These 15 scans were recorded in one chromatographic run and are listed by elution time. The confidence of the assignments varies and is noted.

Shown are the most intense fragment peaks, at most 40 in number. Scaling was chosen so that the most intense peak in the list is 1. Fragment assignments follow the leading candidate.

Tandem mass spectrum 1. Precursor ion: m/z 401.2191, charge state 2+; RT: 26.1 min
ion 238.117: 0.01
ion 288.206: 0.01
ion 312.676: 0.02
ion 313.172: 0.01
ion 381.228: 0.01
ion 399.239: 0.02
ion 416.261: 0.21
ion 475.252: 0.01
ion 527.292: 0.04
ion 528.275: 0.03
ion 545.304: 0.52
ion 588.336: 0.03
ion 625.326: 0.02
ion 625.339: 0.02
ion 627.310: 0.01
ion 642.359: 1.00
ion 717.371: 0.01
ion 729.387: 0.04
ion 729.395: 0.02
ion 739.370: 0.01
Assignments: 238.117 = b3-H2O+, 288.206 = y2+, 312.676 = y5-H2O++, 313.172 = y5-NH3++, 399.239 = y3-NH3+, 416.261 = y3+, 527.292 = y4-H2O+, 528.275 = y4-NH3+, 545.304 = y4+, 625.326 = y5-NH3+, 642.359 = y5+, 729.387 = y6+
Best hit: ASPEQLR at M+1
Match probability: 99%
Also possible: none found
Formula: C33H57N11O12; Share of listed intensity explained: 94%

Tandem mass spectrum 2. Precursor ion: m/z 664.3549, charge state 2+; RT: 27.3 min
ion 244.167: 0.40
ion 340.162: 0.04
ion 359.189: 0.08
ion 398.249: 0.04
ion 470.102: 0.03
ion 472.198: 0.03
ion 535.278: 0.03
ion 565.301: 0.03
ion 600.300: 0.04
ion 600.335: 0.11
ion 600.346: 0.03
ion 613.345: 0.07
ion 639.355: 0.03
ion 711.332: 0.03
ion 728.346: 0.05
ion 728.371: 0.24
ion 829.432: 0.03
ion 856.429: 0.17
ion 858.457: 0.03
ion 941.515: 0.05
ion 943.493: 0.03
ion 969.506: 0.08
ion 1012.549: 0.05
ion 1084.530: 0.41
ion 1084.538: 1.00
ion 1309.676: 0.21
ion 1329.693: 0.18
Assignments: 244.167 = y2+, 359.189 = y3+, 398.249 = b3+, 600.335 = y5+, 613.345 = b5+, 711.332 = b6-NH3+, 728.371 = b6+, 856.429 = b7+, 941.515 = a8+, 969.506 = b8+, 1084.538 = b9+
Best hit: RIQSQDQIDPK
Match probability: 99%
Also possible: none found
Formula: C55H94N18O20; Precursor mass error: +4.6 ppm; Share of listed intensity explained: 65%; Cleavage: one end was not made by the enzyme

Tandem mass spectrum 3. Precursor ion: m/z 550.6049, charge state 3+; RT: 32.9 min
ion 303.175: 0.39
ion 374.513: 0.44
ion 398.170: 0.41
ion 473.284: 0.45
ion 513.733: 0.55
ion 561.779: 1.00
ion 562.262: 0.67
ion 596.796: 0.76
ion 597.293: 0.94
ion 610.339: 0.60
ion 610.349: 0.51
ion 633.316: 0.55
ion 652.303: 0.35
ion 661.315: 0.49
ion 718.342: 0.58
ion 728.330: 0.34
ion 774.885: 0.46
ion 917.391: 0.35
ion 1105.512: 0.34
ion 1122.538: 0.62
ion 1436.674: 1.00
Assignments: 398.170 = APND internal, 473.284 = y4+, 561.779 = y10++, 597.293 = y11++, 610.339 = y5+, 652.303 = y13-H2O++, 661.315 = y13++, 718.342 = y14++, 774.885 = y15++, 1105.512 = y10-NH3+, 1122.538 = y10+
Best hit: TINGAAPNDAN(deam)HGQLR
Match probability: 70%
Also possible: TINGAAPN(deam)DANHGQLR, 15%

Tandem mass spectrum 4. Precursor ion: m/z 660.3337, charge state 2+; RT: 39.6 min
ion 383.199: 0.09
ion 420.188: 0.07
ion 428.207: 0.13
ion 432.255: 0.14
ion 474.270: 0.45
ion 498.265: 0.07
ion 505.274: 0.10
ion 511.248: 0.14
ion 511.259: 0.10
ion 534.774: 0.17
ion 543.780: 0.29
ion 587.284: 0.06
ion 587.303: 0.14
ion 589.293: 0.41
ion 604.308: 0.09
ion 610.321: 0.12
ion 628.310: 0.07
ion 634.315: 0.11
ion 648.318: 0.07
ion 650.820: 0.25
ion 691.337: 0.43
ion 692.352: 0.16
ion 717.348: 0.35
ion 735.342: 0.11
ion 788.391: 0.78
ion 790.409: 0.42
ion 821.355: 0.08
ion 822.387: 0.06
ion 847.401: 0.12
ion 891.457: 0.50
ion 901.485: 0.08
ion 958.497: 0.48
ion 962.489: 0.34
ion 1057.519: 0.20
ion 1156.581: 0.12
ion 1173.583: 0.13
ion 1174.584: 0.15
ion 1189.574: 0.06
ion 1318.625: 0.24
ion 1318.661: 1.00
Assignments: 428.207 = b5+, 432.255 = y4+, 511.248 = b6-H2O+, 610.321 = b7-H2O+, 634.315 = y6+, 650.820 = precursor-H2O++, 691.337 = y7+, 790.409 = y8+, 891.457 = y9+, 962.489 = y10+, 1057.519 = b12+, 1318.661 = precursor+
Best hit: VGAEATVGSDGLSR at M+1
Match probability: 99%
Also possible: none found
Formula: C53H91N17O22; Share of listed intensity explained: 43%

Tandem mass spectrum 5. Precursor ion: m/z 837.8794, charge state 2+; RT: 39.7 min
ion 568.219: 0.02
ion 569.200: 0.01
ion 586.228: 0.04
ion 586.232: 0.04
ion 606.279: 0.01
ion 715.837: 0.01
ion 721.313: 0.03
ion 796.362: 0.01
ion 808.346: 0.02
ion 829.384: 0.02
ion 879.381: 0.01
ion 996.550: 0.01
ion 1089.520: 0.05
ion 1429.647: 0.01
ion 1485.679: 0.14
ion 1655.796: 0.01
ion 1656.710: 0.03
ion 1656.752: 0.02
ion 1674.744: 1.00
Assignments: 568.219 = b6-H2O+, 569.200 = b6-NH3+, 586.228 = b6+, 606.279 = y6+, 721.313 = y7+, 796.362 = b8+, 808.346 = y8+, 879.381 = y9+, 1089.520 = y11+, 1429.647 = y14+, 1674.744 = precursor+
Best hit: GMGPDQPIASN(deam)STADGR
Match probability: 90%
Also possible: none found
Formula: C66H107N21O28S; Precursor mass error: +7.6 ppm; Share of listed intensity explained: 81%

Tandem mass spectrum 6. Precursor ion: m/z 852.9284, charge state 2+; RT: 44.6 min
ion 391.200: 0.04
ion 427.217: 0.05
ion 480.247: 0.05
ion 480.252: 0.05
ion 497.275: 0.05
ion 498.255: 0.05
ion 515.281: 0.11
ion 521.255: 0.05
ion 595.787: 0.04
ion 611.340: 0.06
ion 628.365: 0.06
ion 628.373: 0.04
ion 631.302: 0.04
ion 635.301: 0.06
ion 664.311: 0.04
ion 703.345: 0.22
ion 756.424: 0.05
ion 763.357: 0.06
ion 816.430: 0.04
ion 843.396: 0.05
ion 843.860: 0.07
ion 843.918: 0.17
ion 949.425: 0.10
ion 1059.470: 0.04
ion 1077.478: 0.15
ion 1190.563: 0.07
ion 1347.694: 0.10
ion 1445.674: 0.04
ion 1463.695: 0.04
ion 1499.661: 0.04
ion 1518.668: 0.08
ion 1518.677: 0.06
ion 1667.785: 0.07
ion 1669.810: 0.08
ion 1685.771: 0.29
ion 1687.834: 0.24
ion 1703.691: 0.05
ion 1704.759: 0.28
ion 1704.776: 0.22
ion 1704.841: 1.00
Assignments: 427.217 = b4-NH3+, 497.275 = b5-H2O+, 498.255 = b5-NH3+, 515.281 = b5+, 521.255 = y5+, 595.787 = y11++, 611.340 = b6-NH3+, 628.365 = b6+, 631.302 = y12++, 635.301 = y6+, 756.424 = b7+, 763.357 = y7+, 843.918 = precursor-H2O++, 949.425 = y9+, 1059.470 = y10-H2O+, 1077.478 = y10+, 1190.563 = y11+, 1445.674 = y14-H2O+, 1463.695 = y14+, 1704.841 = precursor+
Best hit: QLTTAIQDAQNDSATK
Match probability: 99%
Also possible: none found
Formula: C69H117N21O29; Precursor mass error: +5.7 ppm; Share of listed intensity explained: 52%; Cleavage: one end was not made by the enzyme

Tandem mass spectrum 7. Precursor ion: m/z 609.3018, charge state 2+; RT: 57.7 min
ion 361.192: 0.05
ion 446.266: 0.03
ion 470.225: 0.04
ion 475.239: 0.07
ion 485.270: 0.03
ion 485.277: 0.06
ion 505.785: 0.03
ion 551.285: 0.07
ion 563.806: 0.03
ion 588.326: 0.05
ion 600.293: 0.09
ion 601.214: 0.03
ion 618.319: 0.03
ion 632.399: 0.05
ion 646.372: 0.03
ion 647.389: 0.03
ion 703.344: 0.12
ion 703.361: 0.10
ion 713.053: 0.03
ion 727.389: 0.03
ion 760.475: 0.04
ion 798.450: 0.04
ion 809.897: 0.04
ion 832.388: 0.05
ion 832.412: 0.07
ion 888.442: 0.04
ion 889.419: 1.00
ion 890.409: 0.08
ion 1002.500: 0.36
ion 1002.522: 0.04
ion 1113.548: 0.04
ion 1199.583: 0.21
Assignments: 361.192 = y2+, 475.239 = y3+, 588.326 = y4+, 600.293 = precursor-H2O++, 703.344 = y5+, 832.388 = y6+, 889.419 = y7+, 1002.500 = y8+
Best hit: NTIGEDLNWR
Match probability: 99%
Also possible: none found
Formula: C52H80N16O18; Precursor mass error: +4.4 ppm; Share of listed intensity explained: 60%; Cleavage: one end was not made by the enzyme

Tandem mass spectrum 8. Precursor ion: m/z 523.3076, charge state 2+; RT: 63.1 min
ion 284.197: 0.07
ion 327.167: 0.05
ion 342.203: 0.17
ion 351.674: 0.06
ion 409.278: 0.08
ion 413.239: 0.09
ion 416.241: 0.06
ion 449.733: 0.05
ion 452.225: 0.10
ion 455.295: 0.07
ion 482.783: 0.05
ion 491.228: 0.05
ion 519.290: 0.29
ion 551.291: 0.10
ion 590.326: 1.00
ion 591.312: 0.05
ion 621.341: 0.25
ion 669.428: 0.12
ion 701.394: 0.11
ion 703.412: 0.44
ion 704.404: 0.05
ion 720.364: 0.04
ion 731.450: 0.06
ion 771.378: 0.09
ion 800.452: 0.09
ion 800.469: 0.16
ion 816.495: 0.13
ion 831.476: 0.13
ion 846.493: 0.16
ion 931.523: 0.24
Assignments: 342.203 = b3+, 413.239 = DLLA internal, 519.290 = y5+, 590.326 = y6+, 703.412 = y7+, 816.495 = y8+, 931.523 = y9+
Best hit: LDLLASGSIR at M+1
Match probability: 99%
Also possible: none found
Formula: C45H81N13O15; Share of listed intensity explained: 54%

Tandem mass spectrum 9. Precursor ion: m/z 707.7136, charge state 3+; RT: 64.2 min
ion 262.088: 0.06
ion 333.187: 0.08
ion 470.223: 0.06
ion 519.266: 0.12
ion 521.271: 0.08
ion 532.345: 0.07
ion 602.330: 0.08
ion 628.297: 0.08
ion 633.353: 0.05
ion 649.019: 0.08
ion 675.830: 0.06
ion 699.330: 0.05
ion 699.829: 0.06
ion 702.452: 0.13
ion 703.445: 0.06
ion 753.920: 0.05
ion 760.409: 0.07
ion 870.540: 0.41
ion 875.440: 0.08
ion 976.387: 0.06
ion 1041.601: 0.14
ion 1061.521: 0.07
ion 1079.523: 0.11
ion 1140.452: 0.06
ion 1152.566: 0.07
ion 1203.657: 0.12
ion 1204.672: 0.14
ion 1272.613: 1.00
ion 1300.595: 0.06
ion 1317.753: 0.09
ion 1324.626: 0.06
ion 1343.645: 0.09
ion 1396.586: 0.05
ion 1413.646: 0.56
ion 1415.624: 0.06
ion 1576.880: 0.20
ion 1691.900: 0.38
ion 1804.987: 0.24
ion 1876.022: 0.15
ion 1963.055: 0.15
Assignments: 532.345 = y4+, 702.452 = y6+, 870.540 = y8+, 1041.601 = y10+, 1204.672 = y11+, 1317.753 = y12+, 1576.880 = y15+, 1691.900 = y16+, 1804.987 = y17+, 1876.022 = y18+, 1963.055 = y19+
Best hit: ASSALDASTIYGNPAGLSK(cam)LK
Match probability: 65%
Also possible: ASSALDASTIYGNPAGLSKLK(cam), 5%

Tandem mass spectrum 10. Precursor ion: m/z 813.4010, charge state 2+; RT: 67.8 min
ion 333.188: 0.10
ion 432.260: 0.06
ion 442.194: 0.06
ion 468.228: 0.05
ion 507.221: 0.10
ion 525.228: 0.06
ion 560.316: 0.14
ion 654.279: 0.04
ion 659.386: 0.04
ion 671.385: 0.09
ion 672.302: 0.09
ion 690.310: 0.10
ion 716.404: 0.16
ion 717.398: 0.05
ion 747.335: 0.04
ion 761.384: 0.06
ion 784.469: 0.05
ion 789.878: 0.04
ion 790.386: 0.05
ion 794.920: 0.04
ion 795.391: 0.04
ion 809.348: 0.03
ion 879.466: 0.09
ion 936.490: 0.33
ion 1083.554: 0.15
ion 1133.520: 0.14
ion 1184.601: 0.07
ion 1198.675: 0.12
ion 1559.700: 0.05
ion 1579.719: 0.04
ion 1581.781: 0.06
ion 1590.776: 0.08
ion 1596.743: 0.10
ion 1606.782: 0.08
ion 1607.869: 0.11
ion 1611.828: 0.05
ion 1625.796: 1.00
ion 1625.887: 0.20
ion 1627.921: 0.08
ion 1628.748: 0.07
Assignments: 333.188 = y3+, 432.260 = y4+, 442.194 = b5+, 525.228 = b6-H2O+, 560.316 = y5+, 659.386 = y6+, 672.302 = b7-H2O+, 690.310 = b7+, 716.404 = y7+, 747.335 = b8+, 879.466 = y8+, 936.490 = y9+, 1083.554 = y10+, 1184.601 = y11+, 1625.796 = precursor+
Best hit: GSD(-h2o)LSTFGYGVQVTGR
Match probability: 35%
Also possible: GS(-h2o)DLSTFGYGVQVTGR, 25%; GSDLS(-h2o)TFGYGVQVTGR, 25%

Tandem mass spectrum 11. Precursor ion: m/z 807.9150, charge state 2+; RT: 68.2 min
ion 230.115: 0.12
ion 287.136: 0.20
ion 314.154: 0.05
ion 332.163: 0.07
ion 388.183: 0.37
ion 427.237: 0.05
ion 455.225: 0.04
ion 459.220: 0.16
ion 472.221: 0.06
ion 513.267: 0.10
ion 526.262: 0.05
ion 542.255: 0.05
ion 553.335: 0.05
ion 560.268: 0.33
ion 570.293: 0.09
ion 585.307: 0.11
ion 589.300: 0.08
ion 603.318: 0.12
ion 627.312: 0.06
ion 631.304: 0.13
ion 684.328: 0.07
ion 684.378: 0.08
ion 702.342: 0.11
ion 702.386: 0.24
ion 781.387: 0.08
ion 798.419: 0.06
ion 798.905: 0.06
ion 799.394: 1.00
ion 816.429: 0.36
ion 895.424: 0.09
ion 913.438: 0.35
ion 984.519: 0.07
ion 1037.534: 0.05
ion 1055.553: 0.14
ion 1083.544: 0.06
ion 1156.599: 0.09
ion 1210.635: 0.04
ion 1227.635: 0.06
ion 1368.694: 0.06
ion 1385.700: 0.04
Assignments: 332.163 = M(ox)LA internal, 542.255 = b5-H2O+, 560.268 = b5+, 631.304 = b6+, 684.328 = b7-H2O+, 684.378 = y6-H2O+, 702.342 = b7+, 702.386 = y6+, 781.387 = b8-H2O+, 798.419 = y7-H2O+, 798.905 = precursor-H2O++, 799.394 = b8+, 816.429 = y7+, 895.424 = b9-H2O+, 913.438 = b9+, 984.519 = y9+, 1037.534 = y10-H2O+, 1055.553 = y10+
Best hit: LADM(ox)LAAPNAEQ(deam)VVR
Match probability: 30%
Also possible: LADM(ox)LAAPN(deam)AEQVVR, 5%; LADM(ox)LAAPNAEQVVR(cit), 5%

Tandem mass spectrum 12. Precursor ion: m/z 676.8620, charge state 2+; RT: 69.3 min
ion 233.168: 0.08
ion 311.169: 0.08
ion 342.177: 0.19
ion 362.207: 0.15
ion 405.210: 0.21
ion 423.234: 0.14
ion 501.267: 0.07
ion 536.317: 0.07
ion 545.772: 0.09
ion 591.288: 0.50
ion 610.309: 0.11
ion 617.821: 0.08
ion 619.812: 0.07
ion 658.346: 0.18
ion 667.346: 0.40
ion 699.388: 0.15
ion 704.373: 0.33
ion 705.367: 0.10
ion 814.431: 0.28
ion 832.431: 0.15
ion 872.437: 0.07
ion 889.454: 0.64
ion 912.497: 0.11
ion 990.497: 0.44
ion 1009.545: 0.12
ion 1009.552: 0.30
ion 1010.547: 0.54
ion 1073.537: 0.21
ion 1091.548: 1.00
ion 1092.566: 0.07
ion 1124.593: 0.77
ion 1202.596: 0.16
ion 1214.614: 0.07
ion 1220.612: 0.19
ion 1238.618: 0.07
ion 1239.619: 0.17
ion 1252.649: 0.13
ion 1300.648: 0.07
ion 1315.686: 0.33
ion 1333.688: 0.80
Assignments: 233.168 = a2+, 362.207 = b3+, 405.210 = y3+, 591.288 = y4+, 619.812 = y10++, 667.346 = precursor-H2O++, 704.373 = y5+, 832.431 = y6+, 889.454 = y7+, 990.497 = y8+, 1073.537 = y9-H2O+, 1091.548 = y9+, 1220.612 = y10-H2O+, 1238.618 = y10+, 1239.619 = y10+ M+1
Best hit: LFTTGQLWTER at M+1
Match probability: 99%
Also possible: none found
Formula: C62H94N16O18; Share of listed intensity explained: 48%

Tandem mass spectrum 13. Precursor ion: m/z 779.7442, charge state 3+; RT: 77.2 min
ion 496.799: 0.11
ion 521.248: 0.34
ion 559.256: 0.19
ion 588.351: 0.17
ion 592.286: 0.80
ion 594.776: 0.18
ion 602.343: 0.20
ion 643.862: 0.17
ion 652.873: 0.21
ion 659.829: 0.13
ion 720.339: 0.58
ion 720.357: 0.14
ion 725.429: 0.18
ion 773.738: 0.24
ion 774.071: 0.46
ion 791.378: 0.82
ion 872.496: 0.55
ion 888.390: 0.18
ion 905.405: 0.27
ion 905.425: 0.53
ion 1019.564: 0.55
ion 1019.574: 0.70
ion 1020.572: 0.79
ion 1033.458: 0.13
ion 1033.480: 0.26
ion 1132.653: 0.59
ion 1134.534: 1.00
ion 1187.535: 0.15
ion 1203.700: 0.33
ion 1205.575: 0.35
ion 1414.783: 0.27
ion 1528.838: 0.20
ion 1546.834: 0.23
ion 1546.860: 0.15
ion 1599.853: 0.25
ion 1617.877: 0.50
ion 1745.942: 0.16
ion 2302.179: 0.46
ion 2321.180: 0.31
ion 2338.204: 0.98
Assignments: 521.248 = y3+, 559.256 = y9-NH3++, 592.286 = y4+, 594.776 = y10-NH3++, 602.343 = b10++, 643.862 = b11-H2O++, 652.873 = b11++, 659.829 = y11++, 720.339 = y5+, 725.429 = b6+, 773.738 = precursor-H2O+++, 774.071 = precursor-NH3+++, 791.378 = y6+, 872.496 = b7+, 888.390 = y7-NH3+, 905.425 = y7+, 1019.564 = b8+, 1033.480 = y8+, 1132.653 = b9+, 1134.534 = y9+, 1187.535 = y10-H2O+, 1203.700 = b10+, 1205.575 = y10+, 1414.783 = b12-H2O+, 1528.838 = b13-H2O+, 1546.834 = b13+, 1599.853 = b14-H2O+, 1617.877 = b14+, 1745.942 = b15+
Best hit: KIQNQLFFIATQNAQAW(diox)QR
Match probability: 85%
Also possible: none found
Formula: C105H161N31O30; Precursor mass error: +3.5 ppm; Share of listed intensity explained: 72%

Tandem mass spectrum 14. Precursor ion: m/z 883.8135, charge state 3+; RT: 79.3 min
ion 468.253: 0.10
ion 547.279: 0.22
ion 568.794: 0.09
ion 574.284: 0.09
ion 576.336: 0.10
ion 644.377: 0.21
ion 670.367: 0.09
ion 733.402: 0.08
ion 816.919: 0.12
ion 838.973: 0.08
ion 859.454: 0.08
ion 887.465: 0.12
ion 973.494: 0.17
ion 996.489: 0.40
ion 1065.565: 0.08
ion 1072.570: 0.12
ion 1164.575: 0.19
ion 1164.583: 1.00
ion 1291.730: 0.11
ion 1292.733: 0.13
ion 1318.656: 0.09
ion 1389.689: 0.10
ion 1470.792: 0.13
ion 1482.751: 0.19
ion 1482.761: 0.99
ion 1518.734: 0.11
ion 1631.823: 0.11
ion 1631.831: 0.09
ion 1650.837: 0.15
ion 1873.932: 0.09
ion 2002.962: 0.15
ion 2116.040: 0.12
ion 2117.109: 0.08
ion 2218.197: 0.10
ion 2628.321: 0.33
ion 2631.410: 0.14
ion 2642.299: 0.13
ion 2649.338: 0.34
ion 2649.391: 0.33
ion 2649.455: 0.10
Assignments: 838.973 = b16++, 859.454 = y8+, 973.494 = y9+, 1072.570 = y10+, 1292.733 = b12+, 1470.792 = y14+, 2218.197 = b21+
Best hit: TIRPAIQDNGLIGDLVNN(deam)NVVVEGK
Match probability: 40%
Also possible: TIRPAIQDNGLIGDLVNNN(deam)VVVEGK, 40%

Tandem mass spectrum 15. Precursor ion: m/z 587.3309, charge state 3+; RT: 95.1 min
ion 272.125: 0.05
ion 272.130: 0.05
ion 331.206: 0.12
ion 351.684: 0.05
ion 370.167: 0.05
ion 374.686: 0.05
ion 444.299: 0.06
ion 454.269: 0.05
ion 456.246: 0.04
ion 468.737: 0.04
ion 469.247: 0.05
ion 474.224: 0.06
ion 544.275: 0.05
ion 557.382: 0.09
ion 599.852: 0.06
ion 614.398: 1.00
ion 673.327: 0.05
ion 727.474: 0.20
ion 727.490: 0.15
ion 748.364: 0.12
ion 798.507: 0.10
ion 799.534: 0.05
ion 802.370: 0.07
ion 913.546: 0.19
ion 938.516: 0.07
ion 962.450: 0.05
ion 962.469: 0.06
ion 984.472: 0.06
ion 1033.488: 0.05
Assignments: 272.125 = GVD internal, 331.206 = y3+, 370.167 = b4-H2O+, 444.299 = y4+, 469.247 = b5-H2O+, 544.275 = b6+, 557.382 = y5+, 599.852 = y12-H2O++, 614.398 = y6+, 673.327 = b7-H2O+, 727.490 = y7+, 748.364 = b8+, 798.507 = y8+, 913.546 = y9+, 962.450 = b10+, 1033.488 = b11+
Best hit: TQGTVGFGVDALGLLGVR
Match probability: 99%
Also possible: none found
Formula: C78H130N22O24; Precursor mass error: +4.6 ppm; Share of listed intensity explained: 73%; Cleavage: one end was not made by the enzyme

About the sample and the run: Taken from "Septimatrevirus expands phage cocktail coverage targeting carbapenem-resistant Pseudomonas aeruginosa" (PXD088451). Digest: trypsin. Spectrometer: timsTOF HT.